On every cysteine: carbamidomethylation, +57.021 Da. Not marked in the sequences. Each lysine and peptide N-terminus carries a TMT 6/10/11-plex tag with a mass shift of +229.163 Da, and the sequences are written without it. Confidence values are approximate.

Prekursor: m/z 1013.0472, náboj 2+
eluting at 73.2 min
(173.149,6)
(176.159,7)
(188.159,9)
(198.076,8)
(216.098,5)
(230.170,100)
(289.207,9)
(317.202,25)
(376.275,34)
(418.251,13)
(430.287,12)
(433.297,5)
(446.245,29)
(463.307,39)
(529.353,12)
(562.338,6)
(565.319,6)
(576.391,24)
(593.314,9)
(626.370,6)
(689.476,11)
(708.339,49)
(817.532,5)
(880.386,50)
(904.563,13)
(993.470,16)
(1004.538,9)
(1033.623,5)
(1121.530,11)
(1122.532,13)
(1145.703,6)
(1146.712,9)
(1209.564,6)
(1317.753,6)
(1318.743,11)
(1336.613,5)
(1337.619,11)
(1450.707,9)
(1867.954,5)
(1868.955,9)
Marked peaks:
230.170  cleaved tag
880.386  b6
708.339  b4
463.307  y2
376.275  y1
446.245  b2
317.202  b1
576.391  y3
993.470  b7
418.251  a2
904.563  y6
1122.532  b8 M+1
689.476  y4
1121.530  b8
289.207  a1
1004.538  precursor-17^2
593.314  b3
565.319  a3
1145.703  y8
1317.753  y10
1336.613  b10
817.532  y5
216.098  int(QS)
Suggested sequence: SEFDGDLQSQLLSK - near certain
Calculated mass: 2024.0832 Da; Mass error: -1.6 ppm; Share of listed intensity explained: 78%; Backbone bonds with an ion: 12 of 13; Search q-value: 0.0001; Neutral mass: 2024.080 Da; Order taken from the database: G5-D6

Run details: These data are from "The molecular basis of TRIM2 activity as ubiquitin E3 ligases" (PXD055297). Species in the dataset: Homo sapiens and Mus musculus. Sample details: method: TMT isobaric labelling, high pH reversed-phase fractionation, nanoLC-MS/MS DDA; fraction: fraction 11. The digest was prepared with trypsin. Precursor fragmentation: HCD.